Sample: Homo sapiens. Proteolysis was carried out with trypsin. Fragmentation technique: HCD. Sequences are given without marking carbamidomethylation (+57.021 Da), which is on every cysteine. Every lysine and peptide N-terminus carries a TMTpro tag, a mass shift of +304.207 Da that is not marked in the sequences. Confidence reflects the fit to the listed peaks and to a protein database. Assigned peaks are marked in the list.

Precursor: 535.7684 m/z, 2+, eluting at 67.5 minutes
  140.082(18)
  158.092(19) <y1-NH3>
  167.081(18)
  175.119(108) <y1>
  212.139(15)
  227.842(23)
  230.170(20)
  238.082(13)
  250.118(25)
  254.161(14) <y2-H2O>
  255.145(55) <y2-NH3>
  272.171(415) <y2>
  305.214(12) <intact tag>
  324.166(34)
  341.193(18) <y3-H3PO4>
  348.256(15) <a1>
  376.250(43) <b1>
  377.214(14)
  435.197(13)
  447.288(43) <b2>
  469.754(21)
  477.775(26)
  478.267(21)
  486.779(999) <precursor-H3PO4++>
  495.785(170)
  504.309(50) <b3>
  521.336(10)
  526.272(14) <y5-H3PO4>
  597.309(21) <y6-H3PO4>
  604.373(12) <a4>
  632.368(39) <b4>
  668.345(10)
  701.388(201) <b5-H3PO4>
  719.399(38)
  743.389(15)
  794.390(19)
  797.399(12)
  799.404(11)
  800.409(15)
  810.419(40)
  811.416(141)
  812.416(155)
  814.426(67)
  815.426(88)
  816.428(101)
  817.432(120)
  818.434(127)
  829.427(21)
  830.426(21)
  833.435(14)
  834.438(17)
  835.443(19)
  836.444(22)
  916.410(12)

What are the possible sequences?
AAGQS(+79.97)PR (near certain, 99%)

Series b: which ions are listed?
b1, b2, b3 and b4.